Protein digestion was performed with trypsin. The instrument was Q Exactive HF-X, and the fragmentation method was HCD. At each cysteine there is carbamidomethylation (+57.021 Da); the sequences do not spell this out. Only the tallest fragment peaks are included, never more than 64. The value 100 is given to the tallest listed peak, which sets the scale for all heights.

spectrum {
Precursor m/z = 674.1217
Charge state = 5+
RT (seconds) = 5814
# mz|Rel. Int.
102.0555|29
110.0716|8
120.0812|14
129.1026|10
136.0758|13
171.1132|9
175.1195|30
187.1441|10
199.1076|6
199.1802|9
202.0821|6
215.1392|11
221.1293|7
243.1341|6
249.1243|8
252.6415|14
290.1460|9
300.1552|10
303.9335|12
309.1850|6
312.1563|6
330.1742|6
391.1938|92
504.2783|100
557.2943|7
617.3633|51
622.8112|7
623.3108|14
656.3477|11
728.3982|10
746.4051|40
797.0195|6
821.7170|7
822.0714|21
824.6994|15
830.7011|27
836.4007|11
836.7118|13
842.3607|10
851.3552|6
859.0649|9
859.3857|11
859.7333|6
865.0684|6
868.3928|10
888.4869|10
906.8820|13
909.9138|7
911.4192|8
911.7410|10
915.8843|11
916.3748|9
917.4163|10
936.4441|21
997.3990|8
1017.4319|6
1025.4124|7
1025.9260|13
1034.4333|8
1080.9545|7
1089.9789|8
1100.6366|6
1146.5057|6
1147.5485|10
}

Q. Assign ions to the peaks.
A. y1+ 175.1195, y2+ 290.1460, y3+ 391.1938, y4+ 504.2783, y4++ 252.6415, y5+ 617.3633, y5++ 309.1850, y6+ 746.4051, b13++ 851.3552, b14++ 915.8843, b16++ 1025.9260, b17++ 1089.9789, b18++ 1146.5057, b20+++ 836.7118, b22+++ 917.4163, y6-H2O+ 728.3982, b13-H2O++ 842.3607, b14-H2O++ 906.8820, a1+ 102.0555, TI-CO internal 187.1441, TI internal 215.1392, IE internal 243.1341, imm H 110.0716, imm F 120.0812, imm Y 136.0758

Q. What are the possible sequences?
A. EDTEEHHLRDYFEEYGKIDTIEIITDR (confidence 0.99)